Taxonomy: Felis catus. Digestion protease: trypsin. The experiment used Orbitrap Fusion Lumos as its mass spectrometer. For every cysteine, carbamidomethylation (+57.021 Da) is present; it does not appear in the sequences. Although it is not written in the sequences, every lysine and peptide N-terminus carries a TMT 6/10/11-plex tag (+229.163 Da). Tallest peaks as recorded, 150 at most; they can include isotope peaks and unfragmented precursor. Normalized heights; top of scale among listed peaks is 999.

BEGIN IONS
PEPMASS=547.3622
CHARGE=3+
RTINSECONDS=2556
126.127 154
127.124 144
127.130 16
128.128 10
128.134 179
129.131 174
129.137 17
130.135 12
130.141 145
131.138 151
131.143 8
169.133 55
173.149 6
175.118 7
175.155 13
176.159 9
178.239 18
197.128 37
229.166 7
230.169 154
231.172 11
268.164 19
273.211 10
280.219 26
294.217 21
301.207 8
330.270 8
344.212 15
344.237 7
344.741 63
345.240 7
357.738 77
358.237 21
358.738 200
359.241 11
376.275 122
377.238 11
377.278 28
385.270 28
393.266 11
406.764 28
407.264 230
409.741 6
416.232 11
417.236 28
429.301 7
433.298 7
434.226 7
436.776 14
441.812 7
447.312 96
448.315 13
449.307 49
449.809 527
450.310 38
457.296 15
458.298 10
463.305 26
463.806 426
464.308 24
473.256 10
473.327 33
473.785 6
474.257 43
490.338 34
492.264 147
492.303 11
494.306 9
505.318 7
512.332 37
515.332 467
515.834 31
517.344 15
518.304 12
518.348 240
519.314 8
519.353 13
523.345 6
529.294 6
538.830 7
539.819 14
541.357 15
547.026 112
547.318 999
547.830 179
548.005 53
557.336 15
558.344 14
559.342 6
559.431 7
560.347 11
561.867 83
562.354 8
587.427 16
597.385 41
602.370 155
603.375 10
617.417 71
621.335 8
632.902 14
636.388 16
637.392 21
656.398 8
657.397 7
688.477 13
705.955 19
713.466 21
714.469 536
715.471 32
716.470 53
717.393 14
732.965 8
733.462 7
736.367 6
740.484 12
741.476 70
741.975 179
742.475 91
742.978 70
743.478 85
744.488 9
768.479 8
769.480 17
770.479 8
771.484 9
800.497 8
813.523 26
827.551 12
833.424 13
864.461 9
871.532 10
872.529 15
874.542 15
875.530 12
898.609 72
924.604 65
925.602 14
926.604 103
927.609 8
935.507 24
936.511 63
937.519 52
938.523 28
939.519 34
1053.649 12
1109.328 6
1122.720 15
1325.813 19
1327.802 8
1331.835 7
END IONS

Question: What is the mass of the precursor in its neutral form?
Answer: The m/z less the proton mass (1.00728), all multiplied by 3, is 1639.065 Da.

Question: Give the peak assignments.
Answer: 376.275 y1, 447.312 y2, 518.348 y3, 617.417 y4, 714.469 y5, 357.738 y5++, 827.551 y6, 924.604 y7, 1053.649 y8, 587.427 b1, 294.217 b1++, 716.470 b2, 358.738 b2++, 813.523 b3, 407.264 b3++, 926.604 b4, 463.806 b4++, 512.332 b5++, 1122.720 b6, 561.867 b6++, 597.385 b7++, 632.902 b8++, 429.301 y2-H2O, 559.431 a1, 688.477 a2, 898.609 a4, 541.357 precursor-H2O+++, 169.133 int(PV-CO), 197.128 int(PV), 268.164 int(PVA), 230.169 intact tag, 126.127 reporter, 127.124 reporter, 127.130 reporter, 128.128 reporter, 128.134 reporter, 129.131 reporter, 129.137 reporter, 130.135 reporter, 130.141 reporter, 131.138 reporter, 131.143 reporter, 231.172 intact tag iso1, 358.237 y5++ iso1, 359.241 b2++ iso1, 377.278 y1 iso1, 448.315 y2 iso1, 464.308 b4++ iso1, 519.353 y3 iso1, 715.471 y5 iso1, 925.602 y7 iso1, 927.609 b4 iso1

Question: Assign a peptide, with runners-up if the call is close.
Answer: KEPIPVAAK - very strong

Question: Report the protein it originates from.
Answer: peptide-methionine (S)-S-oxide reductase (MSRA, A0ABI7ZFZ3), residues 39 to 47.

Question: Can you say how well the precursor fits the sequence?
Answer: Using the theoretical m/z of 547.3620, one obtains an error of +0.4 ppm.

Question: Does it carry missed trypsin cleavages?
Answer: 1 missed: after K1.